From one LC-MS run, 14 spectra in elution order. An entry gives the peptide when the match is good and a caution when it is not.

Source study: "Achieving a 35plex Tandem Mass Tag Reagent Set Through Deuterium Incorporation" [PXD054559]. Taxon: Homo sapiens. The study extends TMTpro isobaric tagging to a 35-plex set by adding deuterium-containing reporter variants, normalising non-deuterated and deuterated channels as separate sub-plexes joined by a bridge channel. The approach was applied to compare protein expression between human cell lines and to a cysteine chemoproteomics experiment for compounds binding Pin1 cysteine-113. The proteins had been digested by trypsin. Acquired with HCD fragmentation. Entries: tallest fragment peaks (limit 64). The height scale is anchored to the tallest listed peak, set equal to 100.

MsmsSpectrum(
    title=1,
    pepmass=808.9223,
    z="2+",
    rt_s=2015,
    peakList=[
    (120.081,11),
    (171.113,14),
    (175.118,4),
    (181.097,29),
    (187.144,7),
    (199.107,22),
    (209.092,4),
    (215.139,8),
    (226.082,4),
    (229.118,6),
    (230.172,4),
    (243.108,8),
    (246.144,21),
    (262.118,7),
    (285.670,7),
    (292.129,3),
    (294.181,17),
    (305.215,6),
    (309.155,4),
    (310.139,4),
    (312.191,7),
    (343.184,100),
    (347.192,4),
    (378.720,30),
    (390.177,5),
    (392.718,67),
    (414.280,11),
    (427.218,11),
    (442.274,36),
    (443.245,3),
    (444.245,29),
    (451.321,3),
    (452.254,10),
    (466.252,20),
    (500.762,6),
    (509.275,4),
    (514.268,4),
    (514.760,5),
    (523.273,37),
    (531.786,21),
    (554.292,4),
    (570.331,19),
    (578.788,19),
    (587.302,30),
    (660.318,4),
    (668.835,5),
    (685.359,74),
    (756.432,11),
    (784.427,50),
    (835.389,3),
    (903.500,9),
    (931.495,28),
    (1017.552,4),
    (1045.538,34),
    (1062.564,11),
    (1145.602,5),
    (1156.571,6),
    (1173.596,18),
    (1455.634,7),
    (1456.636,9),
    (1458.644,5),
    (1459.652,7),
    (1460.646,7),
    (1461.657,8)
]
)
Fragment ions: immonium F at 120.081, PT-CO internal at 171.113, PT-H2O internal at 181.097, TL-CO internal at 187.144, PT internal at 199.107, TL internal at 215.139, y2-NH3 at 229.118, NQ internal at 243.108, y2 at 246.144, FN internal at 262.118, PTL-H2O internal at 294.181, tag ion at 305.215, PTL internal at 312.191, y3 at 347.192, FNQ internal at 390.177, a1 at 414.280, y4-NH3 at 427.218, b1 at 442.274, y4 at 444.245, b5++ at 466.252, b6-H2O++ at 514.268, b6-NH3++ at 514.760, b6++ at 523.273, y5-H2O at 554.292, b2 at 570.331, b7-NH3++ at 578.788, b7++ at 587.302, b3 at 685.359, a4 at 756.432, b4 at 784.427, a5 at 903.500, b5 at 931.495, b6 at 1045.538, a7 at 1145.602, b7-NH3 at 1156.571, b7 at 1173.596
Best match: (+304.21)-HQDVFNQPTLN
Estimated probability: 0.99

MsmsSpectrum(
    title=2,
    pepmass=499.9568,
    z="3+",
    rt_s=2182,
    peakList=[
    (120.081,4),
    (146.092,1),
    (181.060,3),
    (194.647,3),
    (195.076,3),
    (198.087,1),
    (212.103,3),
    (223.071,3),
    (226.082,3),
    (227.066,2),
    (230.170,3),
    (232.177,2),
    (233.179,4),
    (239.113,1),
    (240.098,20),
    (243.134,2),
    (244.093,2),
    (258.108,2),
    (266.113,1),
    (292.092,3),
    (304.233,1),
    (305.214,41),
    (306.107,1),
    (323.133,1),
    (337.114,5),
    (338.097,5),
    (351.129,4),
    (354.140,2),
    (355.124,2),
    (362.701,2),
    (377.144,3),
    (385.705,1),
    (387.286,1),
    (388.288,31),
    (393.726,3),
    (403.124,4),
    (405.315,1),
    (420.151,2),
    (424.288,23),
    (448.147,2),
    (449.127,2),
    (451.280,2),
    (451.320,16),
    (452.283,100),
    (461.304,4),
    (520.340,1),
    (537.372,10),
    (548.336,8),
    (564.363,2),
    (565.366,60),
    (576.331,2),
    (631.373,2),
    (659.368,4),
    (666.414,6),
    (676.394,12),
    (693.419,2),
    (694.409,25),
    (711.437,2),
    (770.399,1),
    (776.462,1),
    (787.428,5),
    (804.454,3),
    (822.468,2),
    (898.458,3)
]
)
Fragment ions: immonium F at 120.081, QN(-17.03)-CO internal at 198.087, QN(-17.03) internal at 226.082, EQ-H2O internal at 240.098, LE internal at 243.134, EQ internal at 258.108, tag ion at 305.214, QQN(-17.03) internal at 354.140, a1 at 424.288, y1 at 451.320, b1 at 452.283, a2 at 537.372, y2 at 548.336, b2 at 565.366, y3-NH3 at 659.368, a3 at 666.414, y3 at 676.394, b3 at 694.409, y4-NH3 at 787.428, y4 at 804.454, b4 at 822.468
Best match: (+304.21)-FLEQQN(-17.03)K(+304.21)
Estimated probability: 0.70

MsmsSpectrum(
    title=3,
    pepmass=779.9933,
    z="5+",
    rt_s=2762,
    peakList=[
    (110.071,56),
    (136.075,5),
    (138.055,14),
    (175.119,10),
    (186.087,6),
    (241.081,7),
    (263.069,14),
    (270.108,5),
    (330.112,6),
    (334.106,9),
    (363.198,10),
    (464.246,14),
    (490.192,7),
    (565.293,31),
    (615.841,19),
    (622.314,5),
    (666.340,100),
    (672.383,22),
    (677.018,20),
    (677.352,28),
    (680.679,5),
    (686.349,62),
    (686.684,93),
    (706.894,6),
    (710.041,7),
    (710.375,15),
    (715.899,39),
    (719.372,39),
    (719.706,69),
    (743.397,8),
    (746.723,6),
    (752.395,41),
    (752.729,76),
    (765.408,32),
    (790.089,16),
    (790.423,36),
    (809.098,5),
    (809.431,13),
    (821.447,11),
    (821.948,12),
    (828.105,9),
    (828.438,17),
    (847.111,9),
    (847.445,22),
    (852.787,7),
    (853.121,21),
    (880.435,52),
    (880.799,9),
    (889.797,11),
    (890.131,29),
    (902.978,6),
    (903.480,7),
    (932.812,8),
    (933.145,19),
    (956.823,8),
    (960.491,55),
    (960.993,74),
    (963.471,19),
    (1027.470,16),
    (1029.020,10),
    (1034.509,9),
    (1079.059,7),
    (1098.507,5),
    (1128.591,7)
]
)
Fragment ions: immonium H at 110.071, immonium Y at 136.075, y1 at 175.119, GQ internal at 186.087, M(+15.99)D internal at 263.069, AM(+15.99)D internal at 334.106, y3 at 363.198, y4 at 464.246, PNYD internal at 490.192, y5 at 565.293, b9++ at 615.841, y6 at 666.340, b10++ at 672.383, b16+++ at 686.349, b16+++ 13C at 686.684, b11-H2O++ at 706.894, b11++ at 715.899, b17+++ at 719.372, b17+++ 13C at 719.706, b18+++ at 752.395, b18+++ 13C at 752.729, y7 at 765.408, b19+++ at 790.089, b19+++ 13C at 790.423, b20+++ at 809.098, b20+++ 13C at 809.431, b13++ at 821.447, b13++ 13C at 821.948, b21+++ at 828.105, b21+++ 13C at 828.438, b22+++ at 847.111, b22+++ 13C at 847.445, y8 at 880.435, b23+++ at 889.797, b23+++ 13C at 890.131, b14++ at 902.978, b14++ 13C at 903.480, b24+++ at 932.812, b24+++ 13C at 933.145, b15++ at 960.491, b15++ 13C at 960.993, y9-CH4SO at 963.471, y9 at 1027.470, b16++ at 1029.020, y10-CH4SO at 1034.509, y10 at 1098.507
Best match: (+304.21)-TERPVNSAALSPNYDHVVLGGGQEAM(+15.99)DVTTTSTR via the M+2 peak
Estimated probability: 0.98

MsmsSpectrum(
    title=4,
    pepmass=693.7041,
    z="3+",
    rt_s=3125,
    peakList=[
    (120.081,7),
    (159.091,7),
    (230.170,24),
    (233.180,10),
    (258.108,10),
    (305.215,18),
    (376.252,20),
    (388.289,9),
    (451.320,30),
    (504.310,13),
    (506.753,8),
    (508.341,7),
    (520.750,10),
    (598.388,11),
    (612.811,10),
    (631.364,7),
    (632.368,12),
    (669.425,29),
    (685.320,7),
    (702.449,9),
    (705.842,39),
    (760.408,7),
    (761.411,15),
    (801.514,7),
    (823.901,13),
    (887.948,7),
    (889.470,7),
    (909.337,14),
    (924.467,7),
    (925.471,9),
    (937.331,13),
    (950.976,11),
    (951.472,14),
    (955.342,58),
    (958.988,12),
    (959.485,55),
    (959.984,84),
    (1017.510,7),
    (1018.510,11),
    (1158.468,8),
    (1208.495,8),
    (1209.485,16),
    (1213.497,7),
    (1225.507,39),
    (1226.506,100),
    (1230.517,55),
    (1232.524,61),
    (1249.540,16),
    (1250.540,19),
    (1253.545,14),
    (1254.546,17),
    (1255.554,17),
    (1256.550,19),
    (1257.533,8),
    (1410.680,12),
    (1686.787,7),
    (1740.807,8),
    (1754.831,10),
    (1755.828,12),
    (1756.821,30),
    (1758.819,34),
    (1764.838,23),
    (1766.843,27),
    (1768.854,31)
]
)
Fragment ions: immonium F at 120.081, tag ion at 305.215, b1 at 376.252, y1 at 451.320, b2 at 504.310, y2 at 598.388, b3 at 632.368, y3 at 669.425, b4 at 761.411, b5 at 889.470, b10 at 1410.680
Best match: (+304.21)-AQQEQELAADAFK(+304.21) with a sodium ion in place of a proton (+21.982 Da); the site is not settled
Estimated probability: 0.40

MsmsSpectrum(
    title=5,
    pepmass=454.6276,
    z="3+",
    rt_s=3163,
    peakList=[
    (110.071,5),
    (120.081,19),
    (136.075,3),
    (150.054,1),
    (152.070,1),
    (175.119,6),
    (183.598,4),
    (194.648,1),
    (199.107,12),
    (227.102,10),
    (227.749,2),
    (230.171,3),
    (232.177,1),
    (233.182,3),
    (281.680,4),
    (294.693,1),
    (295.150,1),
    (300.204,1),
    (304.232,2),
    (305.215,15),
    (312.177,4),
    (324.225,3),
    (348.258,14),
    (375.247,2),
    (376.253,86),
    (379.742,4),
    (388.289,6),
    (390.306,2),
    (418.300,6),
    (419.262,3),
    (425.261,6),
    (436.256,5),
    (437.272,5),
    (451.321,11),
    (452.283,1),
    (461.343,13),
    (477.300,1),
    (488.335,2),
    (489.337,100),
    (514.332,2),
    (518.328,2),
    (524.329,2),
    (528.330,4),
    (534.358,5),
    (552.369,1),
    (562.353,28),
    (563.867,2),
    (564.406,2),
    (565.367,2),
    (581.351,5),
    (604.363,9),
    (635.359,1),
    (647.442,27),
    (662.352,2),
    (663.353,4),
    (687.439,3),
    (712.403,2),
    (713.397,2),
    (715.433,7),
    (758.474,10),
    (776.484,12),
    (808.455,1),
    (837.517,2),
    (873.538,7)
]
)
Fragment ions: PE-CO internal at 199.107, PE internal at 227.102, tag ion at 305.215, y3++ at 324.225, a1 at 348.258, b1 at 376.253, y4-H2O++ at 379.742, y5++ at 437.272, y1 at 451.321, a2 at 461.343, b2 at 489.337, y2 at 534.358, y3 at 647.442, a4 at 687.439, b4 at 715.433, y4-H2O at 758.474, y4 at 776.484, y5 at 873.538
Best match: (+304.21)-AIPELT(-18.01)K(+304.21)
Estimated probability: 0.60
Not ruled out: (+304.21)-ALPELT(-18.01)K(+304.21) [0.30]
Mass alone cannot separate the I and L versions.

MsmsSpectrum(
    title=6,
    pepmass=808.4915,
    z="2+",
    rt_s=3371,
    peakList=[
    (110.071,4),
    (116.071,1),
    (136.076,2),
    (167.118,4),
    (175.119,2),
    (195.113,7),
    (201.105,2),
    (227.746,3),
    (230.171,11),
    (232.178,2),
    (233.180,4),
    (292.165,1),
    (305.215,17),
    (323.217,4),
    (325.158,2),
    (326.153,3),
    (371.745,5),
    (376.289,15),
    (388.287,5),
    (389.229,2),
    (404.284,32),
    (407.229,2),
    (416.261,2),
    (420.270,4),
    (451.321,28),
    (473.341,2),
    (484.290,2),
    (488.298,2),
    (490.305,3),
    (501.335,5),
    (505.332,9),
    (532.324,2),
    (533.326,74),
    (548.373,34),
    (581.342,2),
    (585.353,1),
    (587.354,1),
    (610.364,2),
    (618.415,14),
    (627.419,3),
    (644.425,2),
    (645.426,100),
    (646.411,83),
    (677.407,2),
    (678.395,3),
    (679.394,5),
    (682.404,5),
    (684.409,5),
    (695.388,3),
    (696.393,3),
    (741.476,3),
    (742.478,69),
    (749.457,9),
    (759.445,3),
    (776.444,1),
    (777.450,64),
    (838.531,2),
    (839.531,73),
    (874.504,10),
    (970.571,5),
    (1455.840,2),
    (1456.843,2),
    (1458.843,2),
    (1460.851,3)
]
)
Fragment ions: PP-CO internal at 167.118, PP internal at 195.113, PPP internal at 292.165, tag ion at 305.215, MPP internal at 326.153, y4++ at 371.745, a1 at 376.289, b1 at 404.284, y5++ at 420.270, y1 at 451.321, a2 at 505.332, b2 at 533.326, y2 at 548.373, a3 at 618.415, y3-H2O at 627.419, y3 at 645.426, b3 at 646.411, y4 at 742.478, a4 at 749.457, b4-H2O at 759.445, b4 at 777.450, y5 at 839.531, b5 at 874.504, y6 at 970.571
Best match: (+304.21)-VEIMPPPPK(+304.21)
Estimated probability: 0.99

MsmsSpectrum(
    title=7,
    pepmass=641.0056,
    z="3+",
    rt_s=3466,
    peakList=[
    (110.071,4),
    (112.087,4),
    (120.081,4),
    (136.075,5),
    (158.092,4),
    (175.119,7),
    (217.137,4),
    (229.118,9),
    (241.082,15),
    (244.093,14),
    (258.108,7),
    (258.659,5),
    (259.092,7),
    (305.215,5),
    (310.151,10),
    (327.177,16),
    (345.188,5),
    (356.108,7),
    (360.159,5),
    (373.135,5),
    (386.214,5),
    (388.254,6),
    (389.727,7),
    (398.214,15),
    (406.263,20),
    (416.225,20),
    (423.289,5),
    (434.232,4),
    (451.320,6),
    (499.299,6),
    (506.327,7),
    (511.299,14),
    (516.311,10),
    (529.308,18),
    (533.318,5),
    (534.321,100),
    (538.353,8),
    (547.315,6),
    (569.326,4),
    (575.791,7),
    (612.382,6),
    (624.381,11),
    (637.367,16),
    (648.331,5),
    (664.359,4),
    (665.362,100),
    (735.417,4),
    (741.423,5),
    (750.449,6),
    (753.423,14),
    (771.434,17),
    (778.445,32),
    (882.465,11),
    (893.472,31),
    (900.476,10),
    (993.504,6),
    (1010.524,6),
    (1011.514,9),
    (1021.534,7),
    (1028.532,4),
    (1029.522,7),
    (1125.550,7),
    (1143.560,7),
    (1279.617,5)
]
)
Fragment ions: -
Best match: no reliable match

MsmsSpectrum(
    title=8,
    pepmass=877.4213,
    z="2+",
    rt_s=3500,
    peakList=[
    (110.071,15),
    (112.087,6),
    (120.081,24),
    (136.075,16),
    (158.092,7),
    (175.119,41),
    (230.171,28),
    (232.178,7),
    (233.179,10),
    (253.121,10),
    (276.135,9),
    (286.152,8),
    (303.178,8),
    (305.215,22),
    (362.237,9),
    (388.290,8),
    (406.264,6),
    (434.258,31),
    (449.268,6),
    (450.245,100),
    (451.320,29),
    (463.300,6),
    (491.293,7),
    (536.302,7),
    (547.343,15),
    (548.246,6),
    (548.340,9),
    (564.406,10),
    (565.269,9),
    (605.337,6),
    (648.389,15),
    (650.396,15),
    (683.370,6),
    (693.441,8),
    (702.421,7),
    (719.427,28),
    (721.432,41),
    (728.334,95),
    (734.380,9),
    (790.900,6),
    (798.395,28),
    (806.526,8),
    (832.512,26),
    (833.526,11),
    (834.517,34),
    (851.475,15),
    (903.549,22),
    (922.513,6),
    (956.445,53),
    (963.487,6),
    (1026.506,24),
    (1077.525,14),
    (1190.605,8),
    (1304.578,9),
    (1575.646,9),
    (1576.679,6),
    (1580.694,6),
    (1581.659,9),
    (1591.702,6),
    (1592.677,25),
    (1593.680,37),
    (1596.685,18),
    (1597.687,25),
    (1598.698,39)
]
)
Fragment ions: immonium R-NH3 at 112.087, immonium F at 120.081, immonium Y at 136.075, y1-NH3 at 158.092, y1 at 175.119, y2-NH3 at 286.152, y2 at 303.178, tag ion at 305.215, b1 at 362.237, b2 at 449.268, y3 at 450.245, b3 at 536.302, y4-NH3 at 548.246, y4 at 565.269, b4 at 683.370, y5 at 728.334, b5 at 798.395, y7 at 956.445, b7 at 1026.506, b9 at 1304.578
Best match: (+304.21)-GSSFDLDYDFQR
Estimated probability: 0.99

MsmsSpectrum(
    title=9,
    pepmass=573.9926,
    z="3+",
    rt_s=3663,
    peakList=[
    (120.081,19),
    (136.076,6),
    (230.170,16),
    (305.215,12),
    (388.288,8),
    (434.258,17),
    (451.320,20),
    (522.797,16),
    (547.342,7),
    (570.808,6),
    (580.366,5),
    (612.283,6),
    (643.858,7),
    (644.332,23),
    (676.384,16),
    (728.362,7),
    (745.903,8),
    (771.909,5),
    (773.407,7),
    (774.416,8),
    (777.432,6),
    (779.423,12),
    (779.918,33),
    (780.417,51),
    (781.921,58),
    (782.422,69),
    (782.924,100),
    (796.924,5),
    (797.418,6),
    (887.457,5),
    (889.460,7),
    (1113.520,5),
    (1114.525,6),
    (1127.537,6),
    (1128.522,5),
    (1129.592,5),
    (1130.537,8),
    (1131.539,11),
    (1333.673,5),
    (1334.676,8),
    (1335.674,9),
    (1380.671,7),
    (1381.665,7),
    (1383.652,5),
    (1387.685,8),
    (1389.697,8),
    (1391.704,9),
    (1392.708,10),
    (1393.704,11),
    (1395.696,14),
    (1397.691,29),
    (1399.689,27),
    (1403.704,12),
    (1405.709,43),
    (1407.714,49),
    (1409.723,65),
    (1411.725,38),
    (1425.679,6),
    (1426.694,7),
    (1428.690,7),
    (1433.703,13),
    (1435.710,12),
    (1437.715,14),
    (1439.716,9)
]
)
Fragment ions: tag ion at 305.215, b1 at 434.258, y1 at 451.320, y6++ at 522.797, b2 at 547.342, y2 at 580.366, y8++ at 643.858, b3 at 676.384, b4 at 777.432
Best match: (+304.21)-EIETLVEEK(+304.21) + a sodium ion in place of a proton (+21.982 Da) (site open)
Estimated probability: 0.40

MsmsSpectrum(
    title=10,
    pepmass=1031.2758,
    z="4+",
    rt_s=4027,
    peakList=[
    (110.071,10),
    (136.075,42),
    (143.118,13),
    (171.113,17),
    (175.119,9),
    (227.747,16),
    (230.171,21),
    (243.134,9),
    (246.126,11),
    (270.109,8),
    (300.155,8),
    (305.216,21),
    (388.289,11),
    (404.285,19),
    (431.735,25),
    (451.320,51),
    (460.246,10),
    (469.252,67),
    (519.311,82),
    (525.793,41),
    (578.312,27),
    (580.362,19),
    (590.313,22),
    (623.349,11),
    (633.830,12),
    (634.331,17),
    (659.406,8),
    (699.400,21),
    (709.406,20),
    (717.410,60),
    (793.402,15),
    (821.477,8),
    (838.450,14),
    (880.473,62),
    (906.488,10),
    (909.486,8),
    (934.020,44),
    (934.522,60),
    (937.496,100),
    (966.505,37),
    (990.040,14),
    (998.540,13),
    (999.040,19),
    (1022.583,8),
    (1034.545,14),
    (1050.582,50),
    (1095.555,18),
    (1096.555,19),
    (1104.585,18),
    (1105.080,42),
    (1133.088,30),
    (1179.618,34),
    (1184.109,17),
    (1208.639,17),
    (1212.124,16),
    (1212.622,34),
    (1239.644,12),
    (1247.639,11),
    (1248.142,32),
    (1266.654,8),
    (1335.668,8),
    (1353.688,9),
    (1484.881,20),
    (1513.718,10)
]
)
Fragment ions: immonium Y at 136.075, GL-CO internal at 143.118, GL internal at 171.113, LE internal at 243.134, GPD internal at 270.109, GLE internal at 300.155, tag ion at 305.216, b1 at 404.285, y1 at 451.320, b2 at 519.311, y2 at 580.362, PEK(+304.21) internal at 659.406, b4-H2O at 699.400, y3 at 709.406, b4 at 717.410, y4 at 838.450, b5 at 880.473, y5 at 909.486, y11++ at 934.020, y11++ 13C at 934.522, b6 at 937.496, y6 at 966.505, y12++ at 998.540, y12++ 13C at 999.040, a7 at 1022.583, b7 at 1050.582, y7 at 1095.555, y7 13C at 1096.555, y14++ at 1104.585, y14++ 13C at 1105.080, y15++ at 1133.088, b8 at 1179.618, y8 at 1208.639, y17++ at 1212.124, y17++ 13C at 1212.622, y18++ at 1247.639, y18++ 13C at 1248.142, b9 at 1266.654, b10-H2O at 1335.668, b10 at 1353.688, b11 at 1513.718
Best match: (+304.21)-VDPTYGLESSC(+57.02)IAGTGPDEPEK(+304.21)LEGAEEEK(+304.21) via the M+2 peak
Estimated probability: 0.99

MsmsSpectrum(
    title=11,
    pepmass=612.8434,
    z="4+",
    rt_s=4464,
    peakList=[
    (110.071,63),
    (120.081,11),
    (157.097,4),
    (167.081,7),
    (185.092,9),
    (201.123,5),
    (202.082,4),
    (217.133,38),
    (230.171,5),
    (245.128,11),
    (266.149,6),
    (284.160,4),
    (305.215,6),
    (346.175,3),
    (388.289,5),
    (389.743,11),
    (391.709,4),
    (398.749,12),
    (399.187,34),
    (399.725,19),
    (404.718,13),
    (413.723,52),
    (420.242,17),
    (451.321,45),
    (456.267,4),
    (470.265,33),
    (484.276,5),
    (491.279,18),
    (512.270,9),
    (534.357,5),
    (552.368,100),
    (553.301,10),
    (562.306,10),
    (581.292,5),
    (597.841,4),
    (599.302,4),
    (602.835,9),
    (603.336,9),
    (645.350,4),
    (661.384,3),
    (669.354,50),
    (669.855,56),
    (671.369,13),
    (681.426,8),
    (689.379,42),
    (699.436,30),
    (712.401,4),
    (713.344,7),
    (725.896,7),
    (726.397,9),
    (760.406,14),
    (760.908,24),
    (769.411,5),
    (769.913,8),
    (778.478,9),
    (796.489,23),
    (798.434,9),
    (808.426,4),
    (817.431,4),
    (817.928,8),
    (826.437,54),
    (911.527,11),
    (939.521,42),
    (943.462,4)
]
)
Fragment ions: immonium H at 110.071, immonium F at 120.081, PS-CO internal at 157.097, PS-H2O internal at 167.081, PS internal at 185.092, LS internal at 201.123, SN internal at 202.082, PF-CO internal at 217.133, PF internal at 245.128, PSV-H2O internal at 266.149, PSV internal at 284.160, tag ion at 305.215, PFT internal at 346.175, y4-H2O++ at 389.743, y4++ at 398.749, PSVD internal at 399.187, b5-H2O++ at 404.718, b5++ at 413.723, b1 at 420.242, y1 at 451.321, b6++ at 470.265, b2 at 491.279, PSVDL internal at 512.270, y2-H2O at 534.357, y2 at 552.368, b8-H2O++ at 553.301, b8++ at 562.306, PSVDLS internal at 599.302, b9-H2O++ at 602.835, b9-H2O++ 13C at 603.336, a4 at 661.384, b10++ at 669.354, b10++ 13C at 669.855, b4-H2O at 671.369, y3-H2O at 681.426, b4 at 689.379, y3 at 699.436, b11++ at 725.896, b11++ 13C at 726.397, b12-H2O++ at 760.406, b12-H2O++ 13C at 760.908, b12++ at 769.411, b12++ 13C at 769.913, y4-H2O at 778.478, y4 at 796.489, b5-H2O at 808.426, b13-H2O++ at 817.431, b13-NH3++ at 817.928, b5 at 826.437, a6 at 911.527, b6 at 939.521
Best match: (+304.21)-DAPTHLPSVDLSNPFTK(+304.21) via the M+1 peak
Estimated probability: 0.95

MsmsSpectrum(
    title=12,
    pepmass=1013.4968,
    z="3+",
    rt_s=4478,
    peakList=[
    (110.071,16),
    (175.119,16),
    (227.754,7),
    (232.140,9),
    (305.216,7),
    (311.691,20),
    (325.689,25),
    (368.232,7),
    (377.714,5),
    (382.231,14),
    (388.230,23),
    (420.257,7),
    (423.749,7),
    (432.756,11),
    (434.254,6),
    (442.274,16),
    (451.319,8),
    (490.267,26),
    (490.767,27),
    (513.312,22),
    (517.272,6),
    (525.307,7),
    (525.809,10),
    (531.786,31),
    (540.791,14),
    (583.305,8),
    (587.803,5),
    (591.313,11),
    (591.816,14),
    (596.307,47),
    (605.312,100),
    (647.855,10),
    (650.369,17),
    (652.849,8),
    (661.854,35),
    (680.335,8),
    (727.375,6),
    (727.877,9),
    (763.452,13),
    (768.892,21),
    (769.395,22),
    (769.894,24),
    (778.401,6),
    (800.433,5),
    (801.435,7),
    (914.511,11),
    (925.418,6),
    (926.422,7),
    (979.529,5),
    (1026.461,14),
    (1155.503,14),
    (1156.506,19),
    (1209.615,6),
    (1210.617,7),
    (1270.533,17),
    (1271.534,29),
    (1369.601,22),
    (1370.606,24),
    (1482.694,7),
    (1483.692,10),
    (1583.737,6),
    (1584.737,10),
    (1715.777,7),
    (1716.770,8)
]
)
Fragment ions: immonium H at 110.071, y1 at 175.119, y2 at 232.140, tag ion at 305.216, b3++ at 325.689, b4++ at 382.231, y4 at 388.230, b5-H2O++ at 423.749, b5++ at 432.756, b1 at 442.274, b6++ at 490.267, b6++ 13C at 490.767, b2 at 513.312, y5 at 517.272, b7-H2O++ at 531.786, b7++ at 540.791, b8-H2O++ at 596.307, b8++ at 605.312, b3 at 650.369, b9-H2O++ at 652.849, b9++ at 661.854, y6 at 680.335, b10++ at 727.375, b10++ 13C at 727.877, b4 at 763.452, b11-H2O++ at 768.892, b11-H2O++ 13C at 769.395, b11-H2O++ 13C2 at 769.894, y8 at 925.418, y8 13C at 926.422, b6 at 979.529, y9 at 1026.461, y10 at 1155.503, y10 13C at 1156.506, b8 at 1209.615, b8 13C at 1210.617, y11 at 1270.533, y11 13C at 1271.534, y12 at 1369.601, y12 13C at 1370.606, y13 at 1482.694, y13 13C at 1483.692, y14 at 1583.737, y14 13C at 1584.737
Best match: (+304.21)-HAHLTDTEIMTLVDETNMYEGVGR via the M+2 peak
Estimated probability: 0.99

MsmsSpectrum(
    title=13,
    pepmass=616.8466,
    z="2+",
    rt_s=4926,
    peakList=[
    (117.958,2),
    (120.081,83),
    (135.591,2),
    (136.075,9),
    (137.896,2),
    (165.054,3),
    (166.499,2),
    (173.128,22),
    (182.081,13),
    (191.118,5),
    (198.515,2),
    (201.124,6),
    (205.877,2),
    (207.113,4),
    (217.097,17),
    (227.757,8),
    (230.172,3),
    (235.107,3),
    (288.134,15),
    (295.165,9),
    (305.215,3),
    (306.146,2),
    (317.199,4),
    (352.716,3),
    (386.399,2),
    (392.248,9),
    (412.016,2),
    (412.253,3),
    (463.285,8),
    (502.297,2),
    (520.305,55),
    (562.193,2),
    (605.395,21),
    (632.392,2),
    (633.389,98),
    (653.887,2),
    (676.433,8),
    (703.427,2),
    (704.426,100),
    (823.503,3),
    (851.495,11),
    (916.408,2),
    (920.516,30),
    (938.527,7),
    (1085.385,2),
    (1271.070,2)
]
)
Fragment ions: immonium F at 120.081, immonium Y at 136.075, SL-CO internal at 173.128, y1 at 182.081, SL internal at 201.124, FS-CO internal at 207.113, FS-H2O internal at 217.097, FS internal at 235.107, AFS-H2O internal at 288.134, y2 at 295.165, tag ion at 305.215, AFS internal at 306.146, b1 at 392.248, b2 at 463.285, b3-H2O at 502.297, b3 at 520.305, a4 at 605.395, b4 at 633.389, a5 at 676.433, b5 at 704.426, a6 at 823.503, b6 at 851.495, b7-H2O at 920.516, b7 at 938.527
Best match: (+304.21)-SAGLAFSLY
Estimated probability: 0.99

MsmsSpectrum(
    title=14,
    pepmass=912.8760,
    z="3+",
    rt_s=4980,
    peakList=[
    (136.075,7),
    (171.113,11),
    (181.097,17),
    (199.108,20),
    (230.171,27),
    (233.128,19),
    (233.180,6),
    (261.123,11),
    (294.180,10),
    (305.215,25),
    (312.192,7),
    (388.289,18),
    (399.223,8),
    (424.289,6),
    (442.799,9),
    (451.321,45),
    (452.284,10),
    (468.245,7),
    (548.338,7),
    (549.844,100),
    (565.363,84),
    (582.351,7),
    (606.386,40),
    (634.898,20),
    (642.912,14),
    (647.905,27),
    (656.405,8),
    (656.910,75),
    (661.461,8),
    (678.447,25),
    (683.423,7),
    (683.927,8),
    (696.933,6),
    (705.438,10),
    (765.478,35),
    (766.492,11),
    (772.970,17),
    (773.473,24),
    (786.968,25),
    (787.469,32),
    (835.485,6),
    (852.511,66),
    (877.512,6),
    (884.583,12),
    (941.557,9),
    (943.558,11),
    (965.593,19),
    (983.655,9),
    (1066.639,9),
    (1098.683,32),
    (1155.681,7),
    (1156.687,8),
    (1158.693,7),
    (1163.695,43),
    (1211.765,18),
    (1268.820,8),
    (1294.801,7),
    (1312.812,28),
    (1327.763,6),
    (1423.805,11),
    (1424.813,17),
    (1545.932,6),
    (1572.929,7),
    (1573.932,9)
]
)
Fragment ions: immonium Y at 136.075, TP-CO internal at 171.113, TP-H2O internal at 181.097, TP internal at 199.108, PY-CO internal at 233.128, PY internal at 261.123, LTP-H2O internal at 294.180, tag ion at 305.215, LTP internal at 312.192, PTIS internal at 399.223, a1 at 424.289, b2++ at 442.799, y1 at 451.321, b1 at 452.284, y2-NH3 at 548.338, b4++ at 549.844, y2 at 565.363, y8++ at 582.351, b5++ at 606.386, b6-H2O++ at 647.905, b6++ at 656.910, y3 at 678.447, b7++ at 705.438, y4 at 765.478, b8++ at 786.968, b8++ 13C at 787.469, y5 at 852.511, b10-NH3++ at 877.512, b2 at 884.583, y6 at 965.593, b3 at 983.655, y7 at 1066.639, b4 at 1098.683, y8 at 1163.695, b5 at 1211.765, b6-H2O at 1294.801, b6 at 1312.812, y10 at 1423.805, y10 13C at 1424.813, b8 at 1572.929, b8 13C at 1573.932
Best match: (+304.21)-FK(+304.21)VDLTPYPTISSINK(+304.21) via the M+1 peak
Estimated probability: 0.99